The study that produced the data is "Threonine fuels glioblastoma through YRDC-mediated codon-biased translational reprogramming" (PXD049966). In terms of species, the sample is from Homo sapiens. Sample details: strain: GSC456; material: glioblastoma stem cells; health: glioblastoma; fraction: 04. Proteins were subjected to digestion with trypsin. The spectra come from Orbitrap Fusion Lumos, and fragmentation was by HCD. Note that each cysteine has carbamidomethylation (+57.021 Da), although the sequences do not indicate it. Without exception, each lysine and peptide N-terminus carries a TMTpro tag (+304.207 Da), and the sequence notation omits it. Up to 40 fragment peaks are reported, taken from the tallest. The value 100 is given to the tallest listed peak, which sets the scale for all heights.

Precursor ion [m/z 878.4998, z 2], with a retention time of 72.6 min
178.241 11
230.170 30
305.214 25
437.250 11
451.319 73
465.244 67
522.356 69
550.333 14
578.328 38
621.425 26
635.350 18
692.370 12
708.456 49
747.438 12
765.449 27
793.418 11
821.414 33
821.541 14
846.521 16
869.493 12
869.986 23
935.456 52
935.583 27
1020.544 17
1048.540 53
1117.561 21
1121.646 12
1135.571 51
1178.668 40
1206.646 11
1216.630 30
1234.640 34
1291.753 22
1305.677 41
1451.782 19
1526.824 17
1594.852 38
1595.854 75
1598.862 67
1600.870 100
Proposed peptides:
1. CIGGENLSVAK (confidence 0.99)
PTMs: only the fixed ones; Chemical formula: C63[13C]14H132N16[15N]4O23S; Monoisotopic mass: 1754.9846 Da; Share of listed intensity explained: 69%; Bond coverage: 10 of 10; Protein: 26S proteasome non-ATPase regulatory subunit 5 (PSMD5, Q16401); Organism: Homo sapiens; Measured neutral mass: 1754.985 Da; Termini: one end was not made by the enzyme
Matched peaks:
  451.32 y1
  522.36 y2
  621.43 y3
  708.46 y4
  821.54 y5
  935.58 y6
  1121.65 y8
  1178.67 y9
  1291.75 y10
  465.24 b1
  578.33 b2
  635.35 b3
  692.37 b4
  821.41 b5
  935.46 b6
  1048.54 b7
  1135.57 b8
  1234.64 b9
  1305.68 b10
  1117.56 b8-18
  1216.63 b9-18
  437.25 a1
  550.33 a2
  793.42 a5
  1020.54 a7
  1206.65 a9
  869.49 parent-18^2
  869.99 parent-17^2
  305.21 tag ion